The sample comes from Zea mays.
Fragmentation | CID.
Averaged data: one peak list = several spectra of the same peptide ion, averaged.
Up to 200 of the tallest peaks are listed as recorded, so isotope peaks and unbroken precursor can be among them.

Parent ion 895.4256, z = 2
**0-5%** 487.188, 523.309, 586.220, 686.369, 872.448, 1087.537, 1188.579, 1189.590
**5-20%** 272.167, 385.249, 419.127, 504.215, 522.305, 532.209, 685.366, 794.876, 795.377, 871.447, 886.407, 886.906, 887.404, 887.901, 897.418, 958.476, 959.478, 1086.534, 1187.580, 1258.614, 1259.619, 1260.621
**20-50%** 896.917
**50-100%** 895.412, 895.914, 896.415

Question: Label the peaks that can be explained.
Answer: y2 at 272.167; y3 at 385.249; b4 at 419.127; a5 at 504.215; y4 at 522.305; y4 13C at 523.309; b5 at 532.209; b6-NH3 at 586.220; y5 at 685.366; y5 13C at 686.369; y13 2+ at 794.876; y13 2+ 13C at 795.377; y6 at 871.447; y6 13C at 872.448; precursor-H2O 2+ at 886.407; precursor-NH3 2+ at 886.906; precursor-NH3 2+ 13C at 887.404; precursor-NH3 2+ 13C2 at 887.901; precursor 2+ at 895.412; precursor 2+ 13C at 895.914; precursor 2+ 13C2 at 896.415; precursor 2+ 13C3 at 896.917; y7 at 958.476; y7 13C at 959.478; y8 at 1086.534; y8 13C at 1087.537; y9 at 1187.580; y9 13C at 1188.579; y9 13C2 at 1189.590; y10 at 1258.614; y10 13C at 1259.619; y10 13C2 at 1260.621

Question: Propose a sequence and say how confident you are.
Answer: SNC(cam)GIATQSWYHIPR
Confidence in the match: 99%

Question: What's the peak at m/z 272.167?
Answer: For m/z 272.167, the assignment is y2: the last 2 residues (PR), charge 1+.

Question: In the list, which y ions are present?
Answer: y2, y3, y4, y5, y6, y7, y8, y9, y10 and y13.

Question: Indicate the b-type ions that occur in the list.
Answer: b4 and b5.